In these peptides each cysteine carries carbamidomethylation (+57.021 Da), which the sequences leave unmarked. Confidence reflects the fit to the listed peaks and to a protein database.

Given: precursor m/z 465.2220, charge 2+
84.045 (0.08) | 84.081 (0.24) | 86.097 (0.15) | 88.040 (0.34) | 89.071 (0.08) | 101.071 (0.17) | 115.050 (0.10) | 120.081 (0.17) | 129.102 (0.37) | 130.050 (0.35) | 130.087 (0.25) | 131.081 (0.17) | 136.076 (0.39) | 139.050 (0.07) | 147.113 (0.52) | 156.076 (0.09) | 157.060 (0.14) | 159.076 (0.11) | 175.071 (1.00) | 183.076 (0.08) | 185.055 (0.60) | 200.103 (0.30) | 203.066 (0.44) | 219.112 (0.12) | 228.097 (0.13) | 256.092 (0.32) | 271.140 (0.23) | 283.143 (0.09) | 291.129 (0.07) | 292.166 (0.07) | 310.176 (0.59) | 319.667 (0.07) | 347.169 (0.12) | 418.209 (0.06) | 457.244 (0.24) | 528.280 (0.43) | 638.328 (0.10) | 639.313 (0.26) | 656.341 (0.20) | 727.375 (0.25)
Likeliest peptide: DSAQAFYK
Certainty: 99%
Elemental formula: C42H60N10O14
Theoretical neutral mass: 928.4290 Da
Precursor error: +0.4 ppm
Explained intensity: 84%
Backbone bonds with an ion: 6 of 7
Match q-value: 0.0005
Order not shown by the fragments: D1-S2
Peaks accounted for:
a2: 175.07
b2-H2O: 185.06
y2: 310.18
y1: 147.11
b2: 203.07
y4: 528.28
Y immonium: 136.08
y1-H2O: 129.10
a1: 88.04
b3-H2O: 256.09
int AQ: 200.10
y5-NH3: 639.31
y1-NH3: 130.09
y6: 727.38
y3: 457.24
K-NH3 immonium: 84.08
int AQA: 271.14
y5: 656.34
F immonium: 120.08
int SA-CO: 131.08
Q immonium: 101.07
int QAF: 347.17
int AF: 219.11
int SA: 159.08
Q-NH3 immonium: 84.05
y2-H2O: 292.17
int AQAF: 418.21

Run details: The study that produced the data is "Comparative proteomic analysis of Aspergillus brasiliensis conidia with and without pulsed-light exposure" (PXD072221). The biological source of the sample is Aspergillus brasiliensis CBS 101740. Sample details: strain: CBS 101740; material: conidia; treatment: pulsed light; dose: 1.24 J/cm2. The digesting enzyme was trypsin. The data come from Q Exactive HF.